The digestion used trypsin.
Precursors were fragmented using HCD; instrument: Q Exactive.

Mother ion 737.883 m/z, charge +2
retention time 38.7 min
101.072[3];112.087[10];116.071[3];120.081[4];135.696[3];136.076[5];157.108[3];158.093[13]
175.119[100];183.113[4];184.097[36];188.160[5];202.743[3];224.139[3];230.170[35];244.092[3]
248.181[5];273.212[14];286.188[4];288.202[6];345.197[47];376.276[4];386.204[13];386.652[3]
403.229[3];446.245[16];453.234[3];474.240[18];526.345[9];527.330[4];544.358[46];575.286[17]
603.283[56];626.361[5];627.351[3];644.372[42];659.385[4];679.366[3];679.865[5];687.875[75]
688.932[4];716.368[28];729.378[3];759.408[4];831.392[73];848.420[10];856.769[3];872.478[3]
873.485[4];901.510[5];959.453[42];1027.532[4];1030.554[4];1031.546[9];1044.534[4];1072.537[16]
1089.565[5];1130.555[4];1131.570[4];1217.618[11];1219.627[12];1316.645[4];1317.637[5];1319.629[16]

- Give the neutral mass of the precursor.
  The neutral mass is 1473.751 Da, from (m/z − 1.00728) × 2.

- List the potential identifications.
  [TMT6plex]-DEEIDQLK[Succinyl]R (probable)

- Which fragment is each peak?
  175.119: y1
403.229: y2
644.372: y4
759.408: y5
872.478: y6
345.197: b1
474.240: b2
603.283: b3
716.368: b4
831.392: b5
959.453: b6
1072.537: b7
157.108: y1-H2O
158.093: y1-NH3
386.204: y2-NH3
626.361: y4-H2O
627.351: y4-NH3
446.245: a2
575.286: a3
244.092: int. DQ
101.072: Q immonium
112.087: R-NH3 immonium
230.170: intact tag

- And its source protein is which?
  Myosin-2 (Myh2, G3UW82), residues 1587 to 1595; number of other genes with the same peptide: 3.

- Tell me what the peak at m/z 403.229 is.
  At m/z 403.229 the ion is y2, which denotes the last 2 residues (KR), charge 1+.

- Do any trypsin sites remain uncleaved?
  None were missed.